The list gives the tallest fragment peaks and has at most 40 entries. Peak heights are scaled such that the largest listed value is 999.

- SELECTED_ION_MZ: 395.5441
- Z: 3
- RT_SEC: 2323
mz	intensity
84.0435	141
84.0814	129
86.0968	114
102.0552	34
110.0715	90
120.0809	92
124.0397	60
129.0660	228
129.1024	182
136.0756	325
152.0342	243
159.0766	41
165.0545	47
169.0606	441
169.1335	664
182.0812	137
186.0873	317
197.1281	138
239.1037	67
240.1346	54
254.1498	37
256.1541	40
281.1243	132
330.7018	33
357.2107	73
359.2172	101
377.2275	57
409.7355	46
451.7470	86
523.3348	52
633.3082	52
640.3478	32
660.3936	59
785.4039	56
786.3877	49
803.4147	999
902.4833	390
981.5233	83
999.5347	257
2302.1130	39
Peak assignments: 182.08 = y1 +Y; 239.10 = y2 +G; 633.31 = y5 +RHT; 803.41 = y7 +GL; 902.48 = y8 +V; 451.75 = y8++; 999.53 = y9 +P; 186.09 = b2 +GQ; 785.40 = y7-H2O; 786.39 = y7-NH3; 981.52 = y9-H2O; 169.06 = b2-NH3; 159.08 = int(TG); 169.13 = int(PV-CO); 197.13 = int(PV); 254.15 = int(PVG); 523.33 = int(PVGLR); 660.39 = int(PVGLRH); 84.04 = imm. Q-NH3; 86.10 = imm. L/I; 110.07 = imm. H; 136.08 = imm. Y
Best candidate: GQPVGLRHTGY - 99%
Modified residues: none
Molecular formula: C52H81N17O15
Calculated mass: 1183.6098 Da
Bonds covered: 6 of 10
Species: Homo sapiens
Neutral mass: 1183.610 Da

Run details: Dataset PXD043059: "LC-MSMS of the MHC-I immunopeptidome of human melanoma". Sample from Homo sapiens. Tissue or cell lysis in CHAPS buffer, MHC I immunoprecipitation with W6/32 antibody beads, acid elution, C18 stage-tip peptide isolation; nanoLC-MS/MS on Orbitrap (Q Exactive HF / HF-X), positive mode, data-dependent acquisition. Sample details: extract: MHC class I immunoprecipitated peptides. These are peptides measured without any protease digest.